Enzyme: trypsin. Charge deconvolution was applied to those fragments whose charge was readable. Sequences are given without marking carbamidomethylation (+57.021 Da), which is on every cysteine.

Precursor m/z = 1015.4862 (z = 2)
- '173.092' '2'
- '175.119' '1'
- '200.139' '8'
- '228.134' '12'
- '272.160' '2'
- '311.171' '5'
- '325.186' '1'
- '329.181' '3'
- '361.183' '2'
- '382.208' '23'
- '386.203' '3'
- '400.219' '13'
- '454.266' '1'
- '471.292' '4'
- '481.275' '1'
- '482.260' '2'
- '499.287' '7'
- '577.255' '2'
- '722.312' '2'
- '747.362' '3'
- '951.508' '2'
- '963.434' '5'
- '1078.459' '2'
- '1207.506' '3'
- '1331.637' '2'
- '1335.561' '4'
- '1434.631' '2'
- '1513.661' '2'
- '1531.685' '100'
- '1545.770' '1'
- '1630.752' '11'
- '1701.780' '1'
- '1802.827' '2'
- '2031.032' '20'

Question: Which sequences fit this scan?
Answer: NITAVPVQEDSEGLSEGER (confident, 99%)

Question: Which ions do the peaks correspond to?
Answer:
175.119 y1
361.183 y3
577.255 y5
747.362 y7
963.434 y9
1078.459 y10
1207.506 y11
1335.561 y12
1434.631 y13
1531.685 y14
1630.752 y15
1701.780 y16
1802.827 y17
228.134 b2
329.181 b3
400.219 b4
499.287 b5
1513.661 y14-H2O
311.171 b3-H2O
382.208 b4-H2O
481.275 b5-H2O
482.260 b5-NH3
200.139 a2
471.292 a5
173.092 int. TA
272.160 int. TAV
325.186 int. PVQ

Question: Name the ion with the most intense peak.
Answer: At m/z 1531.685: y14, corresponding to the last 14 residues (PVQEDSEGLSEGER), charge 1+.